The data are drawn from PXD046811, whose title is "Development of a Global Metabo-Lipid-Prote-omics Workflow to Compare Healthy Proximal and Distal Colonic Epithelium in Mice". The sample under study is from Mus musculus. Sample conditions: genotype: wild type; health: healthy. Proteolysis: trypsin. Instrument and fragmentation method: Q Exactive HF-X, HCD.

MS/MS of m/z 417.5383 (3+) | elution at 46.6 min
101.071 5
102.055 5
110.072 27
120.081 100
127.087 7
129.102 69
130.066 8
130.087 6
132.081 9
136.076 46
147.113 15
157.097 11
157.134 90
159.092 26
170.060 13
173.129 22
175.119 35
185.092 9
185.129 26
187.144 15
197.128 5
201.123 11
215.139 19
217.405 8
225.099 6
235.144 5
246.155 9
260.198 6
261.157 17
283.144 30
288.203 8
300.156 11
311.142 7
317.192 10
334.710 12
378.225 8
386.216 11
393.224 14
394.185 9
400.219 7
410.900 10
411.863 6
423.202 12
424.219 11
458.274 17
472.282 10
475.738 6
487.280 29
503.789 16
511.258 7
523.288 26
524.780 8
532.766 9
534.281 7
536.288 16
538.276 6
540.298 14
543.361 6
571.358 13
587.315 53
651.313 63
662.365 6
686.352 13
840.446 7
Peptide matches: {"WSHDGKFFAR": 0.90}
Elemental formula: C59H79N17O14 | Error: -4.9 ppm | Share of listed intensity explained: 22% | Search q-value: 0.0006 | Source protein: Eukaryotic translation initiation factor 3 subunit B (Eif3b, Q8JZQ9) | Position in protein: 420-429 | Taxon: Mus musculus | Precursor neutral mass: 1249.593 Da | Residues the ladder does not order: S2-H3, D4-K6
Ion assignments:
| m/z | ion |
|---|---|
| 120.081 | Imm-F |
| 175.119 | y1 |
| 110.072 | Imm-H |
| 159.092 | Imm-W |
| 393.224 | y3 |
| 540.298 | y4 |
| 246.155 | y2 |
| 532.766 | y9++ |
| 840.446 | y7 |
| 411.863 | p-NH3+++ |